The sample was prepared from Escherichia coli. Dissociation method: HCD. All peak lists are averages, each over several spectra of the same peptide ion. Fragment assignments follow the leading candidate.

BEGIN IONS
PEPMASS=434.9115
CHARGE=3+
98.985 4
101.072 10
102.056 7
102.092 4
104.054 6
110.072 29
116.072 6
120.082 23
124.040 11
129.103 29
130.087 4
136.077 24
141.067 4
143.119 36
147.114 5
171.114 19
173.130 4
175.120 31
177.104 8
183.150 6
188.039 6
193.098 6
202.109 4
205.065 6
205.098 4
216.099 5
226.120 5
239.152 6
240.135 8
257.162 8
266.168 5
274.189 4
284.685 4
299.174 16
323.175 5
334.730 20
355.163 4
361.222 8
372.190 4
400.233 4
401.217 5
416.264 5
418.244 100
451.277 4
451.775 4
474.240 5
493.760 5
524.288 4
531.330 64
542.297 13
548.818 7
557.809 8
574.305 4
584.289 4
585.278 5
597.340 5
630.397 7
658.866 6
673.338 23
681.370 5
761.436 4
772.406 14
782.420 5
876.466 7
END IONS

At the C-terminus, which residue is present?
R, that is, arginine.

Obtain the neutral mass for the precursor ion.
It is 1301.713 Da, since (m/z − 1.00728) × 3 gives that value.

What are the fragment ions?
175.120,y1 +R
274.189,y2 +V
361.222,y3 +S
418.244,y4 +G
531.330,y5 +I
266.168,y5++
630.397,y6 +V
761.436,y7 +M
876.466,y8 +D
171.114,b2 +AV
299.174,b3 +Q
542.297,b5 +KD
673.338,b6 +M
772.406,b7 +V
257.162,y2-NH3
400.233,y4-H2O
401.217,y4-NH3
557.809,y10-H2O++
524.288,b5-H2O
143.119,a2
372.190,int(QKD)
474.240,int(KDMV)
101.072,imm Q
104.054,imm M

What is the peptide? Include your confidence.
AVQKDMVIGSVR (confidence 99%)

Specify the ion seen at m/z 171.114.
m/z 171.114 represents b2, namely the first 2 residues (AV), charge 1+.